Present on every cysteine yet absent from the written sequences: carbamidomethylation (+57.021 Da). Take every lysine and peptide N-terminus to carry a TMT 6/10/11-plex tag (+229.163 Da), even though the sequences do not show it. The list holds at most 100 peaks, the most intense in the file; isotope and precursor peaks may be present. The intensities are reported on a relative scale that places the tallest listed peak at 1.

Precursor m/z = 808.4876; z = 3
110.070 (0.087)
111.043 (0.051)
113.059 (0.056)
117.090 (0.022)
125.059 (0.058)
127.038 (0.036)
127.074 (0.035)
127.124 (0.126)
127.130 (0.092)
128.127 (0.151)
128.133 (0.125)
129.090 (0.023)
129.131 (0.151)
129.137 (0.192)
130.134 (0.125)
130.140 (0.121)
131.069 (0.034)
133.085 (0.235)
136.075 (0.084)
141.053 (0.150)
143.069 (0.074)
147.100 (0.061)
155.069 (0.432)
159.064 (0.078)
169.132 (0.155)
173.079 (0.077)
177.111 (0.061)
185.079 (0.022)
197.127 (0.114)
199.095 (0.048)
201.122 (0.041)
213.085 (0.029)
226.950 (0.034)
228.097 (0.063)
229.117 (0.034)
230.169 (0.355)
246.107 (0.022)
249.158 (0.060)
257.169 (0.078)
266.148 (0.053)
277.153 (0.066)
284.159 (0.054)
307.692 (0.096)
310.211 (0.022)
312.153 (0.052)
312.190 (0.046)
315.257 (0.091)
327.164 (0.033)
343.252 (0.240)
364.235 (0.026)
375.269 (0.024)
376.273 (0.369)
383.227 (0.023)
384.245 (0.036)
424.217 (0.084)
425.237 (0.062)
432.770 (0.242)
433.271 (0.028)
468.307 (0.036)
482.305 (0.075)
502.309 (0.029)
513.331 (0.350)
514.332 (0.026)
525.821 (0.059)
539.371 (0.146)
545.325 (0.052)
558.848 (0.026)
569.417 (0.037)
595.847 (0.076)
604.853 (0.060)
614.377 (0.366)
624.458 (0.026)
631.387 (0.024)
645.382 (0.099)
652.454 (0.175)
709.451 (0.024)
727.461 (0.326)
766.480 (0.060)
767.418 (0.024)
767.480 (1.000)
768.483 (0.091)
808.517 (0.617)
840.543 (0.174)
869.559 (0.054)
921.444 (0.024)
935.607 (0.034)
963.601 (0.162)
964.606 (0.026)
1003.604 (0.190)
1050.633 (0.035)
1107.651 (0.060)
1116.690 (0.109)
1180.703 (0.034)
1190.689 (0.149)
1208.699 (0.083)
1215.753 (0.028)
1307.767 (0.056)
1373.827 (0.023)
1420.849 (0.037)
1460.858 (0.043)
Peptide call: LPVLDPVSGTVLYILTHK (firm)
Modifications: only the fixed ones
Molecular formula: C109[13C]8H193N23[15N]2O29
Theoretical neutral mass: 2422.4605 Da
Bond coverage: 15 of 17
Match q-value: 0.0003
Fragment matches:
ion	m/z
y1+	376.27
y2+	513.33
y2++	257.17
y3+	614.38
y3++	307.69
y4+	727.46
y4++	364.24
y5+	840.54
y6+	1003.60
y6++	502.31
y7+	1116.69
y7++	558.85
y8+	1215.75
y10+	1373.83
y11+	1460.86
b1+	343.25
b3+	539.37
b4+	652.45
b5+	767.48
b7+	963.60
b8+	1050.63
b9+	1107.65
b10+	1208.70
b11+	1307.77
b12+	1420.85
y4-H2O+	709.45
b10-H2O+	1190.69
a1+	315.26
a4+	624.46
a7+	935.61
a10+	1180.70
int PV-CO	169.13
int PV	197.13
int TV	201.12
int DP	213.09
int SGT-H2O	228.10
int LD	229.12
int SGT	246.11
int LY-CO	249.16
int PVS-H2O	266.15
int LY	277.15
int PVS	284.16
int PVL	310.21
int DPV	312.15
int PVLD	425.24
H immonium	110.07
Y immonium	136.08
whole tag	230.17
reporter	127.12
reporter	127.13
reporter	128.13
reporter	128.13
reporter	129.13
reporter	129.14
reporter	130.13
reporter	130.14
y2+ 13C	514.33
b5+ 13C	768.48
b7+ 13C	964.61

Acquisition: Proteins were cut into peptides with trypsin. The method of fragmentation was HCD.